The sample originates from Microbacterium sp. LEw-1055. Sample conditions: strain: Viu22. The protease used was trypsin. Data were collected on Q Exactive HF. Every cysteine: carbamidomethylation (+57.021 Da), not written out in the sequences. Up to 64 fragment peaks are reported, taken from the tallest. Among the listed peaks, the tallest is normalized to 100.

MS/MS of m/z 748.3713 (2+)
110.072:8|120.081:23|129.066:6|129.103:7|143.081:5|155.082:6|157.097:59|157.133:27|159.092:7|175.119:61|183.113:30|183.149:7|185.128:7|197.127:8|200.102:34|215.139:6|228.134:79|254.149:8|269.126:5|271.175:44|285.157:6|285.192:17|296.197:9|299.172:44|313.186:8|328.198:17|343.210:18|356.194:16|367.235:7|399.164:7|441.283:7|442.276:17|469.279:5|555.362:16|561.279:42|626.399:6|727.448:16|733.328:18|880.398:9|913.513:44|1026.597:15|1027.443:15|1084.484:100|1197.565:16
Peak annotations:
- y1 +R, 175.119
- y4 +AWE, 561.279
- y6 +GD, 733.328
- y7 +F, 880.398
- y9 +GF, 1084.484
- y10 +I, 1197.565
- b2 +VG, 157.097
- b3 +A, 228.134
- b4 +A, 299.172
- b6 +IG, 469.279
- a2, 129.103
- a4, 271.175
- a6, 441.283
- int(GA), 129.066
- int(AA), 143.081
- int(AI-CO), 157.133
- int(AI), 185.128
- int(GAA), 200.102
- int(GAAI), 313.186
- immonium F, 120.081
- immonium W, 159.092
Suggested sequence: VGAAIGFFGDAWER [high]
Modifications: none | Chemical formula: C70H98N18O19 | Calculated monoisotopic mass: 1494.7256 Da | Mass error: +1.7 ppm | Matched intensity: 67% | Backbone bonds with an ion: 9 of 13 | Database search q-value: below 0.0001 | Neutral mass: 1494.728 Da | Stretches of unproven order: V1-G2, G9-D10, A11-E13